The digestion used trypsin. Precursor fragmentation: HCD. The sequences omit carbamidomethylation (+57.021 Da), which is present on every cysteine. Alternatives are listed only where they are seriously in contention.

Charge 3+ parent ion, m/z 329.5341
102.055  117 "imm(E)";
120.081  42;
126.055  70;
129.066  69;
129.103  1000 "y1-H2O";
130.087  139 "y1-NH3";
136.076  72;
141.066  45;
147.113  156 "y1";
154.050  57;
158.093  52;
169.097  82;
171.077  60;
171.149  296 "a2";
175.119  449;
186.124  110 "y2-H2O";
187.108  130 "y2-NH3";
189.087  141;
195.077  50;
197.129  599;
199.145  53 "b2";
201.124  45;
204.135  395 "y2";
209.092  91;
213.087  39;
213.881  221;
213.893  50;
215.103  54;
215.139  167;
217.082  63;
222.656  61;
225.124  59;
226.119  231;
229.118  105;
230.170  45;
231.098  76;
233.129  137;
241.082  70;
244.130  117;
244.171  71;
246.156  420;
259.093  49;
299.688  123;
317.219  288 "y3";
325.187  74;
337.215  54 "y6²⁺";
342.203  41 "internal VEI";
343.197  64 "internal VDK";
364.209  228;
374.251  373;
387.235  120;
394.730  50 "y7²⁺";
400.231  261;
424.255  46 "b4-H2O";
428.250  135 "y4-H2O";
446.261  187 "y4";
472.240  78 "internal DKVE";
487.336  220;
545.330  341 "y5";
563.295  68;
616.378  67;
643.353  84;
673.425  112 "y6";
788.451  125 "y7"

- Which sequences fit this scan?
  VVDKVEIGK (confidence 99%)

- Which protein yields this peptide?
  Nuclear pore membrane glycoprotein 210 (NUP210, Q8TEM1, Homo sapiens), residues 985 to 993 (other genes whose proteins hold it: 1).

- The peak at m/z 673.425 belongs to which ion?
  The peak at m/z 673.425 belongs to y6, i.e. the last 6 residues (KVEIGK), charge 1+.

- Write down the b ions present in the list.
  b2.

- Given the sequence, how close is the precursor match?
  The computed m/z is 329.5342; the error is therefore -0.3 ppm.